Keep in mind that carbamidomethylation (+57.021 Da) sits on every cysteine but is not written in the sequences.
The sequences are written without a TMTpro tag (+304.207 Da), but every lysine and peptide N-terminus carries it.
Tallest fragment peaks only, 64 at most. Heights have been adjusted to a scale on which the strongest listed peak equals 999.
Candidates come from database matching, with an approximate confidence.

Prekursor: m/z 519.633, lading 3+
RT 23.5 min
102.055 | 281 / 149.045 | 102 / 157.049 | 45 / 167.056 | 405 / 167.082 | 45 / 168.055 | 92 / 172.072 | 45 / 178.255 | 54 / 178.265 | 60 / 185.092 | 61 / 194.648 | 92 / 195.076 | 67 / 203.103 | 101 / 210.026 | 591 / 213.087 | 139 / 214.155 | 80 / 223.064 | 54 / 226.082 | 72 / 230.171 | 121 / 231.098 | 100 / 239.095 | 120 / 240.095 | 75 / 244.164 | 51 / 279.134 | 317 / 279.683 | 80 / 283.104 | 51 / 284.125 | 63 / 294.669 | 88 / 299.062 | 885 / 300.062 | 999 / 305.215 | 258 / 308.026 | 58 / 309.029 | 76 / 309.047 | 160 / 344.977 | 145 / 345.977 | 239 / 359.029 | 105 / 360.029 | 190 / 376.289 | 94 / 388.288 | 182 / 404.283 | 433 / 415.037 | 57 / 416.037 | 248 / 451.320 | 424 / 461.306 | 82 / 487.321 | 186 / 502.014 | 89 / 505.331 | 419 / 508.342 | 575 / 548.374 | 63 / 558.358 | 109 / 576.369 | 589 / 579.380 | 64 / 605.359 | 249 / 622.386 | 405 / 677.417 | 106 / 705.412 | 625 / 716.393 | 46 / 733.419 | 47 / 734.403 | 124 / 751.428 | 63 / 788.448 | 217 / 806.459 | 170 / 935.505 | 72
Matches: {"VTAETENGK": "very strong"}
Explained intensity: 45%
Residues whose order the peaks leave open: none
Peaks accounted for:
102.055 | 281 [imm(E)] / 149.045 | 102 [unknown] / 157.049 | 45 [unknown] / 167.056 | 405 [unknown] / 167.082 | 45 [unknown] / 168.055 | 92 [unknown] / 172.072 | 45 [unknown] / 178.255 | 54 [unknown] / 178.265 | 60 [unknown] / 185.092 | 61 [unknown] / 194.648 | 92 [unknown] / 195.076 | 67 [unknown] / 203.103 | 101 [unknown] / 210.026 | 591 [unknown] / 213.087 | 139 [unknown] / 214.155 | 80 [unknown] / 223.064 | 54 [unknown] / 226.082 | 72 [unknown] / 230.171 | 121 [unknown] / 231.098 | 100 [unknown] / 239.095 | 120 [unknown] / 240.095 | 75 [unknown] / 244.164 | 51 [unknown] / 279.134 | 317 [unknown] / 279.683 | 80 [unknown] / 283.104 | 51 [unknown] / 284.125 | 63 [unknown] / 294.669 | 88 [unknown] / 299.062 | 885 [unknown] / 300.062 | 999 [unknown] / 305.215 | 258 [intact tag] / 308.026 | 58 [unknown] / 309.029 | 76 [unknown] / 309.047 | 160 [unknown] / 344.977 | 145 [unknown] / 345.977 | 239 [unknown] / 359.029 | 105 [unknown] / 360.029 | 190 [unknown] / 376.289 | 94 [a1] / 388.288 | 182 [unknown] / 404.283 | 433 [b1] / 415.037 | 57 [unknown] / 416.037 | 248 [unknown] / 451.320 | 424 [y1] / 461.306 | 82 [unknown] / 487.321 | 186 [b2-H2O] / 502.014 | 89 [unknown] / 505.331 | 419 [b2] / 508.342 | 575 [y2] / 548.374 | 63 [a3] / 558.358 | 109 [b3-H2O] / 576.369 | 589 [b3] / 579.380 | 64 [unknown] / 605.359 | 249 [y3-NH3] / 622.386 | 405 [y3] / 677.417 | 106 [a4] / 705.412 | 625 [b4] / 716.393 | 46 [unknown] / 733.419 | 47 [y4-H2O] / 734.403 | 124 [y4-NH3] / 751.428 | 63 [y4] / 788.448 | 217 [b5-H2O] / 806.459 | 170 [b5] / 935.505 | 72 [b6]

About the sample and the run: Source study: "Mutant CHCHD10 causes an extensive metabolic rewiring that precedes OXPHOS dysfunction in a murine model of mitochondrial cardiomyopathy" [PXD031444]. The origin of the sample is Mus musculus. Conditions of this sample: material: heart. The proteins had been digested by trypsin. Fragmentation by HCD; spectra measured on Orbitrap Fusion Lumos.